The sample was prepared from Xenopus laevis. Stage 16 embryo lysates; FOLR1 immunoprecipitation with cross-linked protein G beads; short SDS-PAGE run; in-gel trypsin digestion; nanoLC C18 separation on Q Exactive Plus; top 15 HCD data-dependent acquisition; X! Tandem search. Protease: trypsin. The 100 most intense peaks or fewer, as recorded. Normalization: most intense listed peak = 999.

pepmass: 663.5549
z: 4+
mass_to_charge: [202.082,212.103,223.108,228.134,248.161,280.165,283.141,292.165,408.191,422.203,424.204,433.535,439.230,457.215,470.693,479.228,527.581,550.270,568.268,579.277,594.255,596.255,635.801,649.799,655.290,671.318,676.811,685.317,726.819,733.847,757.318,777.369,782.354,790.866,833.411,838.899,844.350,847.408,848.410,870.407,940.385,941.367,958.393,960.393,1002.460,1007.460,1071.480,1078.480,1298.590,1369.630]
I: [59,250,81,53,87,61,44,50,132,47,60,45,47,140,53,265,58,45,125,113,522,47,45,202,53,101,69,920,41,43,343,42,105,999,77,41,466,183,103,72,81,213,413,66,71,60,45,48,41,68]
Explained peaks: 248.161 is y(2); 408.191 is y(3); 479.228 is y(4); 594.255 is y(5); 757.318 is y(6); 844.350 is y(7); 958.393 is y(8); 1071.480 is y(9); 292.165 is b(2); 579.277 is b(5); 870.407 is b(8); 1007.460 is b(9); 568.268 is b(10)^2+; 1298.590 is b(11); 649.799 is b(11)^2+; 433.535 is b(11)^3+; 1369.630 is b(12); 685.317 is b(12)^2+; 457.215 is b(12)^3+; 733.847 is b(13)^2+; 790.866 is b(14)^2+; 527.581 is b(14)^3+; 847.408 is b(15)^2+; 940.385 is y(8)-18; 941.367 is y(8)-17; 470.693 is y(8)-18^2+; 676.811 is b(12)-17^2+; 782.354 is b(14)-17^2+; 838.899 is b(15)-17^2+; 1078.480 is b(19)-17^2+; 202.082 is internal NS; 212.103 is internal PN; 228.134 is internal NI; 283.141 is internal APN; 439.230 is internal PNIN
Likeliest peptide: KYSAEPGHHQYAPNINSYDAC(+57.02)TK
Reliability: 99%
Formula: C115H167N33O38S
Precursor neutral mass: 2650.190 Da